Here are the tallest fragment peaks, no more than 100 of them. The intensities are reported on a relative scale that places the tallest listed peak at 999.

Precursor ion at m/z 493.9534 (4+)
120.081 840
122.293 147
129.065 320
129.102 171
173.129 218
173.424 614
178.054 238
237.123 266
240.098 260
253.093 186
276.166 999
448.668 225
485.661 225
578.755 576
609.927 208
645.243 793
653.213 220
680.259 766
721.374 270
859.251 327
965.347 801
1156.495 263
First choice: EQFC(cam)DHPLEHC(cam)EDTR
Confidence in the match: probable, 90%
Close rivals: none close
Chemical formula: C80H117N25O30S2; Calculated mass: 1971.7840 Da; Precursor mass error: +0.3 ppm; Bond coverage: 4 of 14; From protein: Ankyrin repeat and SOCS box protein 1 (ASB1, Q9Y576); Measured neutral mass: 1971.784 Da; Order not fixed by the main ion series: E1-H6, P7-E9, C11-D13, T14-R15
Fragment ions:
120.081  Imm-F
240.098  b2-H2O
253.093  DH internal
276.166  y2
448.668  b7-H2O++
578.755  y9++
680.259  y5
1156.495  b9

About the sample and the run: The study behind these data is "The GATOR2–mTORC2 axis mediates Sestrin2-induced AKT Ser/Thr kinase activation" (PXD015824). The biological material was derived from Homo sapiens. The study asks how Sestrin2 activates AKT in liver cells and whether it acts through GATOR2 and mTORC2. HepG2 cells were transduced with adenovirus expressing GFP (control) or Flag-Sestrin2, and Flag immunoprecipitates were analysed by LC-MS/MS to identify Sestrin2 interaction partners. Sample conditions: strain: HepG2; material: cell lysate; extract: anti-Flag pull-down; time: 24 h after adenovirus. Proteins were proteolysed with trypsin. How were the spectra acquired? On Orbitrap Fusion, using HCD.